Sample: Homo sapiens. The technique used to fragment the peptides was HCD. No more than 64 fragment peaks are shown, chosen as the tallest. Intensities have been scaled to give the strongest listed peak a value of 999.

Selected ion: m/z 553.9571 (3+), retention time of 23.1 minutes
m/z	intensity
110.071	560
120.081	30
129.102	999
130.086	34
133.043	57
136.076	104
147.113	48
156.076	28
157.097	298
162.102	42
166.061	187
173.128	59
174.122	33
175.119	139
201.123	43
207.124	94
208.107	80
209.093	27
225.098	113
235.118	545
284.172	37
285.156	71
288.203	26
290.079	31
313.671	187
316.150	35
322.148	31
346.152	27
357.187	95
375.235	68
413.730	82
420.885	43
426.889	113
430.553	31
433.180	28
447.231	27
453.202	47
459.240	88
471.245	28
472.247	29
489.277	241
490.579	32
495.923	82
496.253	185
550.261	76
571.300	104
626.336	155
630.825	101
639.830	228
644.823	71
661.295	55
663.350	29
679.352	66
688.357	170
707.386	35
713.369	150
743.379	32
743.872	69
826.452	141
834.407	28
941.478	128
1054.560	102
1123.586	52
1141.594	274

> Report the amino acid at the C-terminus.
Arginine, i.e. R.

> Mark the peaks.
y1 +R (175.119) | y2 +L (288.203) | y3 +S (375.235) | y4 +N (489.277) | y5 +H (626.336) | y5++ (313.671) | y6 +S (713.369) | y6++ (357.187) | y7 +L (826.452) | y7++ (413.730) | y8 +D (941.478) | y8++ (471.245) | y9 +L (1054.560) | y10 +S (1141.594) | y10++ (571.300) | y11++ +H (639.830) | y12++ +P (688.357) | y12+++ (459.240) | b2 +GV (157.097) | b3 +Q (285.156) | b8 (834.407) | b14++ (743.379) | y4-NH3 (472.247) | y10-H2O (1123.586) | y11-H2O++ (630.825) | y12-H2O++ (679.352) | y13-NH3++ (743.872) | a2 (129.102) | int SL-CO (173.128) | int SL (201.123) | int PH-CO (207.124) | int HS (225.098) | int PH (235.118) | int SLD (316.150) | int PHS (322.148) | int PHSLD (550.261) | int PHSLDL (663.350) | imm(H) (110.071)

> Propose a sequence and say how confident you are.
GVQPHSLDLSHNSLR [firm, 99%]